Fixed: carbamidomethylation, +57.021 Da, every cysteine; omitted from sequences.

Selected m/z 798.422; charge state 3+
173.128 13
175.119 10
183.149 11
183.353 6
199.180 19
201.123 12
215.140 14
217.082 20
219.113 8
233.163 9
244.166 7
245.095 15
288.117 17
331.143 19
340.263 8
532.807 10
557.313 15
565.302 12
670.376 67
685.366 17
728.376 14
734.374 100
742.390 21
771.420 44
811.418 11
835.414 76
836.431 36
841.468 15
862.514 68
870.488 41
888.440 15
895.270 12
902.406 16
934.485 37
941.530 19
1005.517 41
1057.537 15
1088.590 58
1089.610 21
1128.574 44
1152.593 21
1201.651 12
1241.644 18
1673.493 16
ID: LLCGLGAGVSEAIFAVTPM[Oxidation]ETLK
Estimated confidence: 0.99
Molecular formula: C106H177N25O33S2; Intensity explained: 73%; Bond coverage: 11 of 22; Order taken from the database: L1-L5, G6-A7, S10-E11, P18-K23
Marked peaks:
734.374  y6
835.414  y7
934.485  y8
1005.517  y9
1152.593  y10
557.313  b5
685.366  b7
742.390  b8
841.468  b9
1057.537  b11
1128.574  b12
1241.644  b13
670.376  y6-CH4SO
771.420  y7-CH4SO
870.488  y8-CH4SO
941.530  y9-CH4SO
1088.590  y10-CH4SO
199.180  a2
173.128  internal-VT-CO
201.123  internal-VT
215.140  internal-TL
217.082  internal-SE
219.113  internal-FA
245.095  internal-PM[Oxidation]
288.117  internal-SEA
331.143  internal-LCG

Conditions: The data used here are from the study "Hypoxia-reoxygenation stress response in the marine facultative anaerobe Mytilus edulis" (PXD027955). organism=Mytilus edulis. The sample: material: digestive gland mitochondria; extract: phosphoprotein enrichment; treatment: hypoxia-reoxygenation (10 min anoxia, 15 min reoxygenation). Proteolytic enzyme: trypsin. Recorded on Q Exactive.